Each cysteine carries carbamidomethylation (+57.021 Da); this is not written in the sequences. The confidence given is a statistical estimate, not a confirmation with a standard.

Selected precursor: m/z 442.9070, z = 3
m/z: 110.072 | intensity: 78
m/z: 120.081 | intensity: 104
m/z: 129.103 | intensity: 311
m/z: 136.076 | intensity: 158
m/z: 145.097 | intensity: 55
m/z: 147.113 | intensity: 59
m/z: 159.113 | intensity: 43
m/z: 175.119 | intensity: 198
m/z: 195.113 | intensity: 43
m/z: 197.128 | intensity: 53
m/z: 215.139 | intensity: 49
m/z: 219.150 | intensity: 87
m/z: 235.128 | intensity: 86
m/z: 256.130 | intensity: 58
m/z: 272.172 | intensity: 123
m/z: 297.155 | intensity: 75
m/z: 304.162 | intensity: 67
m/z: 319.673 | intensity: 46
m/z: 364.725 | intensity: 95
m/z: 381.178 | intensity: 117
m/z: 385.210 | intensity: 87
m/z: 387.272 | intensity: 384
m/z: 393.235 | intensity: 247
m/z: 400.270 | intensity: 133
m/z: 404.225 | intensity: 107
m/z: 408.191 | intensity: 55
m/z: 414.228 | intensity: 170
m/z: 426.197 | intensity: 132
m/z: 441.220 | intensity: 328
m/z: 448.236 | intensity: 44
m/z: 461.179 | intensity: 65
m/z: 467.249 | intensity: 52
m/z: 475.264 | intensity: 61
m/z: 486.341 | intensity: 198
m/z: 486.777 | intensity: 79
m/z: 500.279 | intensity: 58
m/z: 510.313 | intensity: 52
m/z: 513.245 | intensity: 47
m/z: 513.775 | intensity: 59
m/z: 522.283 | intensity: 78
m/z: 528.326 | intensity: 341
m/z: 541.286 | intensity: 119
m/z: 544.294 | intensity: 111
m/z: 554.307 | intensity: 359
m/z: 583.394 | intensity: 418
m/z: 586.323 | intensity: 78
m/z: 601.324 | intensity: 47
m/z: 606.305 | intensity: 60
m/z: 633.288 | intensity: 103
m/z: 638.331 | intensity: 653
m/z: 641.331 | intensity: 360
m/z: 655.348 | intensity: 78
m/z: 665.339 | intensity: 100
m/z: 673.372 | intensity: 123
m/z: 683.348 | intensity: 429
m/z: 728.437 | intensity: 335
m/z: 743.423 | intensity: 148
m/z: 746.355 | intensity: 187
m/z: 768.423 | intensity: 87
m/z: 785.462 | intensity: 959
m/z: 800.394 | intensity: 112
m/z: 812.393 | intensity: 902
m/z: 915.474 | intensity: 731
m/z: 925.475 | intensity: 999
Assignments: 110.072 -> H immonium | 175.119 -> y1 | 304.162 -> y2 | 385.210 -> b4-17 | 441.220 -> y3 | 554.307 -> y4 | 665.339 -> y5-18 | 683.348 -> y5 | 812.393 -> y6 | 925.475 -> y7
Likeliest peptide: KSSVLEELHER (prob. 99%)
Modified residues: none | Calculated monoisotopic mass: 1325.6939 Da | Precursor mass error: +3.9 ppm | Bonds covered: 7 of 10 | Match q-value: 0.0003 | From protein: SAM-dependent MTase RsmB/NOP-type domain-containing protein (PPAR00522_LOCUS3653, A0A7S0URP6) | Protein positions: 165-175

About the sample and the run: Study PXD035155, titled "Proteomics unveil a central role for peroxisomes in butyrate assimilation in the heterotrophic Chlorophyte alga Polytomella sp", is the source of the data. The sample under study is from Polytomella sp. SAG 198.80. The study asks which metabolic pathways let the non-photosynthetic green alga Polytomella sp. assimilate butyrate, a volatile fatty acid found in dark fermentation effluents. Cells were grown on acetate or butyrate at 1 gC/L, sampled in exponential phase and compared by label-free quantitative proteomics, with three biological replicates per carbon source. Experimental condition: strain: SAG 198.80; material: cells; medium: HAP medium with acetate (1 gC/L); time: exponential growth phase. Protein cleavage by trypsin. MS instrument: Q Exactive HF.